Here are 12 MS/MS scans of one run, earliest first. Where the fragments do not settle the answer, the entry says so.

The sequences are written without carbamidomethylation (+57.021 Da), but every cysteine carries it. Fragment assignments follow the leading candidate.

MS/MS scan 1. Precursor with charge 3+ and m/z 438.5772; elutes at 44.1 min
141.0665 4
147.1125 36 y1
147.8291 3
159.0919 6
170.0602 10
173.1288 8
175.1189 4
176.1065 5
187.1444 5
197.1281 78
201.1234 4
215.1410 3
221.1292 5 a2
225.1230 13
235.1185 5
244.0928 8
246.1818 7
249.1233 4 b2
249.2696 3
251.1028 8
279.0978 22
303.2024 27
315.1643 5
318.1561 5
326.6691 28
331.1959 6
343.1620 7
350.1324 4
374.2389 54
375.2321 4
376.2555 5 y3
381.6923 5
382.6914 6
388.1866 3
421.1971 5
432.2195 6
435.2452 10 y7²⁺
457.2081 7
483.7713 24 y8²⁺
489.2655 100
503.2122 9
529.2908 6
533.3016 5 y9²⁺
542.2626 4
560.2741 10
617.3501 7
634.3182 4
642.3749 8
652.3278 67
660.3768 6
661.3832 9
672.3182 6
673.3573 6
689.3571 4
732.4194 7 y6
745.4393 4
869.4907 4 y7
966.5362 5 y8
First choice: FTVPHLQDTKK
Conf.: fairly high, 90%
Lower-ranked matches: nothing close
Chemical formula: C60H96N16O17; Intensity explained: 14%; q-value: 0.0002

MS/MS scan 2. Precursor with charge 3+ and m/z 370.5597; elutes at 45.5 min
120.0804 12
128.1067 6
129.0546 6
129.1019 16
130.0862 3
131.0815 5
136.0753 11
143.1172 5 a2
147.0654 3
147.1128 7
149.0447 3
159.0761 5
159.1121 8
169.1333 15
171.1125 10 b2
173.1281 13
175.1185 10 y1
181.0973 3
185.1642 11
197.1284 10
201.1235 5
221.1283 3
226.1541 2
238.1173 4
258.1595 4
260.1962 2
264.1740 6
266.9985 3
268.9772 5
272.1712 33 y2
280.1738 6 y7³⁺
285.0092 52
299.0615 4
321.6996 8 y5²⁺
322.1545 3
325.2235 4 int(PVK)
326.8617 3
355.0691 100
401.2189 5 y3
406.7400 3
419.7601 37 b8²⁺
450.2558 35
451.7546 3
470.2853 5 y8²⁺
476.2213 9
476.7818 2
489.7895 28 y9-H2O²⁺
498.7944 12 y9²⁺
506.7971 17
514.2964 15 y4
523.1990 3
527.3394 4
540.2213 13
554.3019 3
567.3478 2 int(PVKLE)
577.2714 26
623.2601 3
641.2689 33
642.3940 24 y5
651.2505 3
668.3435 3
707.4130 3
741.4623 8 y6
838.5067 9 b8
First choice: LGTPVKLEPR
Conf.: high, 99%
Lower-ranked matches: nothing close
Chemical formula: C50H88N14O14; Intensity explained: 31%; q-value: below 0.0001

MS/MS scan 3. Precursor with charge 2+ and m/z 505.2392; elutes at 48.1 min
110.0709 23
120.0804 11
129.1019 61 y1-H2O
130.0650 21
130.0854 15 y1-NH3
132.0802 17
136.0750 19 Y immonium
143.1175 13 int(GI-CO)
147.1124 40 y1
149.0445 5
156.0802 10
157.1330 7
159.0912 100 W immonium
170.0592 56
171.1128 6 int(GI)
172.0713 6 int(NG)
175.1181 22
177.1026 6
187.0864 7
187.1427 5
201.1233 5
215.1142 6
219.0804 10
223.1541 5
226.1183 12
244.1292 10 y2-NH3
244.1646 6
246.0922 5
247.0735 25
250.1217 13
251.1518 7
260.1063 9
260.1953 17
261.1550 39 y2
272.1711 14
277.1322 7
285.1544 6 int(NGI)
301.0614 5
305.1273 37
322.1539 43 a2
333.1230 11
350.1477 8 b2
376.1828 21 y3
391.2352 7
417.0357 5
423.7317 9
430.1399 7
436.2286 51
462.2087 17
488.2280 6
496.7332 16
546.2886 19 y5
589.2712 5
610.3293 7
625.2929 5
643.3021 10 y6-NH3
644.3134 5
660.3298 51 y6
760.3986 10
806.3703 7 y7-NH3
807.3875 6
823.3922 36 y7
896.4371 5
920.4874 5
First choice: WYNGIDNK
Conf.: high, 99%
Lower-ranked matches: nothing close
Chemical formula: C46H64N12O14; Intensity explained: 48%; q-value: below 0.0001; Species: Cricetulus griseus

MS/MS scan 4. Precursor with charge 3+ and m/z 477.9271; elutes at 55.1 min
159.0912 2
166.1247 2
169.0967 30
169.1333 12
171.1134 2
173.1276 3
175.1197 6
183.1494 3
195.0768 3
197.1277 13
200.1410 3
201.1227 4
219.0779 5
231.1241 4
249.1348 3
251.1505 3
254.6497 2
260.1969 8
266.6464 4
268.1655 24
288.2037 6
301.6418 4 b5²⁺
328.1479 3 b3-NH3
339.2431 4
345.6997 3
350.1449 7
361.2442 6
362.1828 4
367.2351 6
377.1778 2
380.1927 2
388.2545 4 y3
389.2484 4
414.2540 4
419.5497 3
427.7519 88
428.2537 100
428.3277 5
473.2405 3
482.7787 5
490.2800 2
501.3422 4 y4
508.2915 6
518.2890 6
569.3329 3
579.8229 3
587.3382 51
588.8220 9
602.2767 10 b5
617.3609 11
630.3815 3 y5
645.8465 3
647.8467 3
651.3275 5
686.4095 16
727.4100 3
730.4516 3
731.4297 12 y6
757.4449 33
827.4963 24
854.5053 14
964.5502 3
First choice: SKEQEVTELLQK
Conf.: fairly high, 90%
Lower-ranked matches: nothing close
Chemical formula: C61H106N16O23; Intensity explained: 6%; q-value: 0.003
Further peaks fit a co-eluting peptide: KHLEINPDHPIVETLR (4+), giving 175.1197 is y1 | 288.2037 is y2 | 389.2484 is y3 | 518.2890 is y4 | 617.3609 is y5 | 827.4963 is y7 | 964.5502 is y8

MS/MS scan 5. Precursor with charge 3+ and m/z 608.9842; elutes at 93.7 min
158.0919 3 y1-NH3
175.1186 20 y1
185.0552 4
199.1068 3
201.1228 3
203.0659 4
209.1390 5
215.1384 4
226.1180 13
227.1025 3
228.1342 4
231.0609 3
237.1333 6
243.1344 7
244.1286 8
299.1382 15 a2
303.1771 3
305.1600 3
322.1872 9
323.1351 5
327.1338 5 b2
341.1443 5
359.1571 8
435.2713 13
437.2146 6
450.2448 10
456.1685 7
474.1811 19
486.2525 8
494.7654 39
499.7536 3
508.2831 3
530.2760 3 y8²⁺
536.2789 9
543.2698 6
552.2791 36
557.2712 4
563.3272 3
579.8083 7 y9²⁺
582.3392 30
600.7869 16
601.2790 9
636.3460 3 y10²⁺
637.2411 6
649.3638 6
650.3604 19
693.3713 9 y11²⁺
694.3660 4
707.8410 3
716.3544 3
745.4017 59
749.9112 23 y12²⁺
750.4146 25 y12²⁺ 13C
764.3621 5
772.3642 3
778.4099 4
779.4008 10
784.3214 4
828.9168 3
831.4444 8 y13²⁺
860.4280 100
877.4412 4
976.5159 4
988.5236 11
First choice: YYLNLVLIDEEERR
Conf.: fairly high, 90%
Lower-ranked matches: nothing close
Chemical formula: C82H129N21O26; Intensity explained: 18%; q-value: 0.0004; Species: Cricetulus griseus

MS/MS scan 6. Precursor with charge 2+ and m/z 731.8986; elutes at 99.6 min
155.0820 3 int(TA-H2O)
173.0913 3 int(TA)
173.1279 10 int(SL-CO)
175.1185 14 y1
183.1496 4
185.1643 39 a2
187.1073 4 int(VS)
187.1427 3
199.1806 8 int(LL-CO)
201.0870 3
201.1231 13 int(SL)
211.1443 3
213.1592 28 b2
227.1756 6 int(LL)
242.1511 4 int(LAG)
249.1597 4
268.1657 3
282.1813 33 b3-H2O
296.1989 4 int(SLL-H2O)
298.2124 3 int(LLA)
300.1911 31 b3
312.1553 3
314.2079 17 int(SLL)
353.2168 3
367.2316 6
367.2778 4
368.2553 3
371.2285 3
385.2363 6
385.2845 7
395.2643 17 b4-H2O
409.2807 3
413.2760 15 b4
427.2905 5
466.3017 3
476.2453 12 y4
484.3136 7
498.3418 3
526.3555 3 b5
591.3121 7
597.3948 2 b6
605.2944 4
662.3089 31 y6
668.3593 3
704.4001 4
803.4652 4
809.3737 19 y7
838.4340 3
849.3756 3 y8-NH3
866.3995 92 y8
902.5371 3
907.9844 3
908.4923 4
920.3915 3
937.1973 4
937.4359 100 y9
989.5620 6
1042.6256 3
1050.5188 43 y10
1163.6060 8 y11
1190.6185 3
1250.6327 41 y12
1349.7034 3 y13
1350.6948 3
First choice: IVSLLAGFGETAER
Conf.: high, 99%
Lower-ranked matches: nothing close
Chemical formula: C65H107N17O21; Intensity explained: 82%; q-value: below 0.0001; Species: Cricetulus griseus
Further peaks fit a co-eluting peptide: EAFQSVVLPAFEK (2+), giving 201.0870 is b2 | 591.3121 is y5 | 704.4001 is y6 | 803.4652 is y7 | 902.5371 is y8 | 989.5620 is y9

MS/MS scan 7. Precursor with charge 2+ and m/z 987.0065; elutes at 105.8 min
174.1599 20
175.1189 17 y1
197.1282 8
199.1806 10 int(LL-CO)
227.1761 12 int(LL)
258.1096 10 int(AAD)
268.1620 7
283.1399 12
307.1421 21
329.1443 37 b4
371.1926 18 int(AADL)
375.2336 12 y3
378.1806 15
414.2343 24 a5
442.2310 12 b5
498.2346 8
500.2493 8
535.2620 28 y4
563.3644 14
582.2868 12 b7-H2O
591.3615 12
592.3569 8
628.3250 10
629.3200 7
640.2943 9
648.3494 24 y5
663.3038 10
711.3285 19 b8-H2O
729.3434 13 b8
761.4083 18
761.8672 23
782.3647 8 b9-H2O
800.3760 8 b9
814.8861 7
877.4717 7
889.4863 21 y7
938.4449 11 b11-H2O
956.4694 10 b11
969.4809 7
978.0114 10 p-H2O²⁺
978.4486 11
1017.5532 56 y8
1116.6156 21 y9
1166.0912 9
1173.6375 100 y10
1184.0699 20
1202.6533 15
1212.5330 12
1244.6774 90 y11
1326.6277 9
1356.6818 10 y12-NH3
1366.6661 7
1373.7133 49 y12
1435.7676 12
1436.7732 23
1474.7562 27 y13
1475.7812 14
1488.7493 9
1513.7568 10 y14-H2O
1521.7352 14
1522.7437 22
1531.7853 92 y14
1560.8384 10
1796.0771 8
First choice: AAADLGTEAGVQQLLCTVR
Conf.: high, 99%
Lower-ranked matches: nothing close
Chemical formula: C82H141N25O29S; Intensity explained: 64%; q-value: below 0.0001

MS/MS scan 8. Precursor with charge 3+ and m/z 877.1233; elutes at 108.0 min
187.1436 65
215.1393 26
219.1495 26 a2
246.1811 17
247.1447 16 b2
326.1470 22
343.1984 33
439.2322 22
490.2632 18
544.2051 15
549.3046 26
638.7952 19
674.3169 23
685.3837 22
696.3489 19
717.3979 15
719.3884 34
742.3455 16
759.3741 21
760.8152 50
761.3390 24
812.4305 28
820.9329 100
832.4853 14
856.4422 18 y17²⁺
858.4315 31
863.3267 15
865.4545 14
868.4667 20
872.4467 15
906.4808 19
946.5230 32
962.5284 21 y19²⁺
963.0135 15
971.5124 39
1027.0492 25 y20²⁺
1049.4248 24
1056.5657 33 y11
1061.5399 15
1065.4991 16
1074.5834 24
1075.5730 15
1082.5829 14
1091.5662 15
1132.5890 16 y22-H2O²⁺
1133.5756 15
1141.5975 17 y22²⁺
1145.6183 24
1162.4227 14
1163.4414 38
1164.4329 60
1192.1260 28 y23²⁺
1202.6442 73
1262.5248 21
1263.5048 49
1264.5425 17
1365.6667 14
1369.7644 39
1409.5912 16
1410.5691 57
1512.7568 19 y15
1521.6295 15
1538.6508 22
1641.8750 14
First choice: VFTTQELVQAFTHAPAALEADKGGK
Conf.: fairly high, 90%
Lower-ranked matches: nothing close
Chemical formula: C118H185N31O37; Intensity explained: 13%; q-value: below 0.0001; Species: Cricetulus griseus

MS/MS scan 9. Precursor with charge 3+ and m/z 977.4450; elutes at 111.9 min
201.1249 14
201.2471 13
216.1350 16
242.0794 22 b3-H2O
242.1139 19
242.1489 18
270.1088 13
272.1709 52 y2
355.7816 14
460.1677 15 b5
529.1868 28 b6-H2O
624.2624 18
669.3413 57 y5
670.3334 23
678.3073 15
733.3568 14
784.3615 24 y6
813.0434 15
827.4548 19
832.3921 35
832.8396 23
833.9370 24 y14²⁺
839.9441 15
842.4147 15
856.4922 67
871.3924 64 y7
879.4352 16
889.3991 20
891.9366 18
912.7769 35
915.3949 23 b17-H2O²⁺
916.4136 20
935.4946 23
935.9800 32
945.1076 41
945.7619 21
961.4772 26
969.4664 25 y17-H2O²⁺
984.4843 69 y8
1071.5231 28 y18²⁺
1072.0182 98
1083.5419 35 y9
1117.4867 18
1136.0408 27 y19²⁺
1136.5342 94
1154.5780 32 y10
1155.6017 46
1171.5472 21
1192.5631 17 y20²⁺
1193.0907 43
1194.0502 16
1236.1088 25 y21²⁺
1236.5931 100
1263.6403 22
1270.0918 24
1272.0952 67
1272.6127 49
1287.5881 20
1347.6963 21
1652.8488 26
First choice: DGSEASLEWSSDRQDIAVISDSYFPR
Conf.: fairly high, 90%
Lower-ranked matches: nothing close
Chemical formula: C126H188N34O47; Intensity explained: 31%; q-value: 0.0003

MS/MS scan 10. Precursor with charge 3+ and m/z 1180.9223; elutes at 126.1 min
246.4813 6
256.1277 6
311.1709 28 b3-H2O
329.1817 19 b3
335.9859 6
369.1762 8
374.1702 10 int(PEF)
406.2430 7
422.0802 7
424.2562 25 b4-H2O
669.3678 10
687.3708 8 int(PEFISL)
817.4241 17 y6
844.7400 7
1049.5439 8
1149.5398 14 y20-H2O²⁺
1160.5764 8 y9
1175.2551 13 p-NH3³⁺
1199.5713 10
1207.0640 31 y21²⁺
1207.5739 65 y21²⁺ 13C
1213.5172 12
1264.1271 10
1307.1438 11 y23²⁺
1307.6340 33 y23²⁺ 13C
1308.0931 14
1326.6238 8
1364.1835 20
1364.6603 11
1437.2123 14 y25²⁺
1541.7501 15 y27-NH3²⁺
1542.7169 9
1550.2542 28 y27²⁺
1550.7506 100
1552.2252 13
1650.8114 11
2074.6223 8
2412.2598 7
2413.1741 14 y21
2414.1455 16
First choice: QLSLPEFISLPVGTVENQQGQDIDDNWVKDR
Conf.: low, 60%
Lower-ranked matches: nothing close

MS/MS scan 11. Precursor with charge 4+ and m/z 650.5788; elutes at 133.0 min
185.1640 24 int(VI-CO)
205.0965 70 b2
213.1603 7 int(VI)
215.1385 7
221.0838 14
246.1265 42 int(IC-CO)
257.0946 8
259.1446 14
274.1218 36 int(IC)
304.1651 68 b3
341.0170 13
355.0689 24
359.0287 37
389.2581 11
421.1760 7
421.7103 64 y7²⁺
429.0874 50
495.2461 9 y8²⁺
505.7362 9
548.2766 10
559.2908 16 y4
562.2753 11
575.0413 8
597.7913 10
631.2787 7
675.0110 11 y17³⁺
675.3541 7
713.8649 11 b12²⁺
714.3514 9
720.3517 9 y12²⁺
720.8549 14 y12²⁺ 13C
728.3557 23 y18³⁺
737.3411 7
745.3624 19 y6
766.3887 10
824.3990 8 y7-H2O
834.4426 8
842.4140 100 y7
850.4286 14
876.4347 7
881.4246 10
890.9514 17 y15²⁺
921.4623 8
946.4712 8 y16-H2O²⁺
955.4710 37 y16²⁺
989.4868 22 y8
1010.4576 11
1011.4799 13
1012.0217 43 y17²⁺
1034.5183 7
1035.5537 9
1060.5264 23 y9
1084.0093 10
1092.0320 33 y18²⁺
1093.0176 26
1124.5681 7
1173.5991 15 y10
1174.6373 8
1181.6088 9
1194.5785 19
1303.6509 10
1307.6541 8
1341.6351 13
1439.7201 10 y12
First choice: FGVICLEDLIHEIAFPGEHFQK
Conf.: high, 99%
Lower-ranked matches: nothing close
Chemical formula: C121H179N29O33S; Intensity explained: 61%; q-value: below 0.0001; Species: Cricetulus griseus

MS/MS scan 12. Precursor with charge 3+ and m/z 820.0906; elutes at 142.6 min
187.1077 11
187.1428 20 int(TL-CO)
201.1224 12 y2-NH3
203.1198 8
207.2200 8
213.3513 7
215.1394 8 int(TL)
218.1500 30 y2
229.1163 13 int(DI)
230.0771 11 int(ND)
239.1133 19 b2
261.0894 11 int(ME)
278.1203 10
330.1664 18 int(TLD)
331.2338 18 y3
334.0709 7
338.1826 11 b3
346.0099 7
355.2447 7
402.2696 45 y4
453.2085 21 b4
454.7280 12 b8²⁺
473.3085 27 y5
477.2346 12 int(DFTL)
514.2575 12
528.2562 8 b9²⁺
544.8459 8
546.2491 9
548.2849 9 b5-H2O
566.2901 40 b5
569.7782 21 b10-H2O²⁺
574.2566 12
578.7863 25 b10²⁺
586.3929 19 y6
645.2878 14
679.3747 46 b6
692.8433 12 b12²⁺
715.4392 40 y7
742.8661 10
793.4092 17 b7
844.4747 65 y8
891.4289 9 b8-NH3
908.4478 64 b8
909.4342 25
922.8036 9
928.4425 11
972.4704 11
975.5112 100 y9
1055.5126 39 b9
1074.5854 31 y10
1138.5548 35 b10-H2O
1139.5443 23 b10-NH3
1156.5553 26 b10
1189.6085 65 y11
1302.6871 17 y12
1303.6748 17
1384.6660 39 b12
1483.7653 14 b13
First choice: THVDILNDFTLDVMEELAALAK
Conf.: high, 99%
Lower-ranked matches: nothing close
Chemical formula: C109H176N26O36S; Intensity explained: 84%; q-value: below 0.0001; Species: Cricetulus griseus

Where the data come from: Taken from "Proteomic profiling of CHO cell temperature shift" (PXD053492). In terms of species, the sample is from Cricetulus griseus. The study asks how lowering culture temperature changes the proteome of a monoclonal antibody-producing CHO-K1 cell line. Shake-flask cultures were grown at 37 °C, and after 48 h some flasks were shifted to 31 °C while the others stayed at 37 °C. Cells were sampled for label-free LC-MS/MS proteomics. The sample: strain: CHO-K1 (monoclonal antibody producing); material: cells; medium: SFM-II; treatment: 37 °C (no shift). The enzyme used for digestion was trypsin. Mass spectrometer Orbitrap Eclipse, fragmentation HCD.